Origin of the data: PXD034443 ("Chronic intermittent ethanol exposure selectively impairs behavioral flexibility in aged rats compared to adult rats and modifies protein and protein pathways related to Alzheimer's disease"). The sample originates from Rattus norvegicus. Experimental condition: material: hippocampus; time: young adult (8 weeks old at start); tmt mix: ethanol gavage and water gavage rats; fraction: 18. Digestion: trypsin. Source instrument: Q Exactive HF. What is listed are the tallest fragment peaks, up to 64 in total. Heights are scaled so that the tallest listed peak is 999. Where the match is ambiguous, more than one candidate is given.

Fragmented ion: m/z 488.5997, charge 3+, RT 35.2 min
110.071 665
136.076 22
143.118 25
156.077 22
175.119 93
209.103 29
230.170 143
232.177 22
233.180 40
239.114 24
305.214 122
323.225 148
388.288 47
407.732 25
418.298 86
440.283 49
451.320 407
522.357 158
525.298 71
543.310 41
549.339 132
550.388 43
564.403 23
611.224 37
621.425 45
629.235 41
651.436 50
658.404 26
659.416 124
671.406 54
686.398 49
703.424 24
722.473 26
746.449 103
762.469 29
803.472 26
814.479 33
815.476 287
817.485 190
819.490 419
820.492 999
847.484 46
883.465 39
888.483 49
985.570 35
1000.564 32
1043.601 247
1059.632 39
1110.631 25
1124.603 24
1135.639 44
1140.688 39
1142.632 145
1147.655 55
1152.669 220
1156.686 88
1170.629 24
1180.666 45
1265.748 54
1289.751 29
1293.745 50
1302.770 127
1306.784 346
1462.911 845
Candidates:
1) HTEC(+57.02)TLTGLK(+304.21) (prob. 90%)
Mods: carbamidomethylation on C4 and a TMTpro tag on K10 | Chemical formula: C56[13C]7H107N15[15N]2O20S | Calculated monoisotopic mass: 1462.7775 Da | Precursor error: -0.1 ppm | Bonds covered: 6 of 9 | Protein's organism: Rattus norvegicus | Precursor neutral mass: 1462.777 Da
Annotation:
110.071 → H immonium
239.114 → b2
305.214 → intact tag
451.320 → y1
564.403 → y2
611.224 → b5-H2O
621.425 → y3
629.235 → b5
722.473 → y4